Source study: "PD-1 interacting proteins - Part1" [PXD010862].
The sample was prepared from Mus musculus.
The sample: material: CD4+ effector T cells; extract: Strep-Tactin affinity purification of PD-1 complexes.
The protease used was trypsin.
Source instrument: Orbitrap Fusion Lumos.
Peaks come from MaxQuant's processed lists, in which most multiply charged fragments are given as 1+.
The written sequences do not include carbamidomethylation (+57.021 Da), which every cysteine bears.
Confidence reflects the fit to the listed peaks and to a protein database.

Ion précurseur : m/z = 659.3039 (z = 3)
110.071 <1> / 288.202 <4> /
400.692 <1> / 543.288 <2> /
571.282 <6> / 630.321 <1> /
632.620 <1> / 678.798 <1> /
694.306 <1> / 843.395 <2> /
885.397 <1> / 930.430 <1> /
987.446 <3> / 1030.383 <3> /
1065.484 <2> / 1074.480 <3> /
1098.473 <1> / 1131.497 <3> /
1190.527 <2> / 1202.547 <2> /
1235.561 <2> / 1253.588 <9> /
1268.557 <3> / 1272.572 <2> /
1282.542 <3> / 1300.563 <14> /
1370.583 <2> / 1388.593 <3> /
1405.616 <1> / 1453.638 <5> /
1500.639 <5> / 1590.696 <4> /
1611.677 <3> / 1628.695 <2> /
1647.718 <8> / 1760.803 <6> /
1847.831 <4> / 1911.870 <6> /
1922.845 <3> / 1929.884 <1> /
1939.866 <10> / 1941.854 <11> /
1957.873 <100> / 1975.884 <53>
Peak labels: {"571.28": "y(5)", "843.40": "y(8)", "930.43": "y(9)", "987.45": "y(10)", "1074.48": "y(11)", "1131.50": "y(12)", "1268.56": "y(13)", "1453.64": "y(15)", "1590.70": "y(16)", "1647.72": "y(17)", "1760.80": "y(18)", "1847.83": "y(19)", "1190.53": "b(13)", "1405.62": "b(15)", "885.40": "b(9)-NH3", "1300.56": "b(14)-H2O", "1388.59": "b(15)-NH3", "694.31": "b(15)-H2O^2", "1975.88": "p", "110.07": "Imm-H"}
Best hit: QSLGHGQHGSGSGQSPSPS[Formyl]R (0.40) / QSLGHGQHGSGSGQSPS[Formyl]PSR (0.40)